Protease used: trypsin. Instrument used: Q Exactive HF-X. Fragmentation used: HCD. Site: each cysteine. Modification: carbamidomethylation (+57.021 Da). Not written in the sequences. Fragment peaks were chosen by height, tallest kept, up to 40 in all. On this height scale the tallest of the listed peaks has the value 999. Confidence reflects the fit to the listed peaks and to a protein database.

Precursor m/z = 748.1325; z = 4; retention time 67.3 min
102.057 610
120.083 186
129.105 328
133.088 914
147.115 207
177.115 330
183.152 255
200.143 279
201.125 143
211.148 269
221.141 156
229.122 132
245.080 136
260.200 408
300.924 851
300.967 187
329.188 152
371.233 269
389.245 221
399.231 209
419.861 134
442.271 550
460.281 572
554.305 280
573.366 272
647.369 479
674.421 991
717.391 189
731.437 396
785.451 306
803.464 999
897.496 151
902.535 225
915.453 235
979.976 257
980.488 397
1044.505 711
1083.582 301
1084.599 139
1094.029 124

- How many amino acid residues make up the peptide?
  Residues: 26.

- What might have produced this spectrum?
  AKELPELDDEFAKDIDEEVETLAELK (0.99)

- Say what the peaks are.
  102.057 (imm E), 120.083 (imm F), 129.105 (y1-H2O), 147.115 (y1), 183.152 (int LP-CO), 200.143 (b2), 201.125 (int LD-CO), 211.148 (int LP), 229.122 (int LD), 245.080 (int DE), 260.200 (y2), 329.188 (b3), 371.233 (y3-H2O), 389.245 (y3), 442.271 (b4), 460.281 (y4), 573.366 (y5), 674.421 (y6), 785.451 (y7-H2O), 803.464 (y7), 902.535 (y8), 915.453 (b16^2), 979.976 (b17^2), 1044.505 (b18^2), 1094.029 (b19^2)

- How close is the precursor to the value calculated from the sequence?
  Calculation gives m/z 748.1249, hence an error of +10.2 ppm.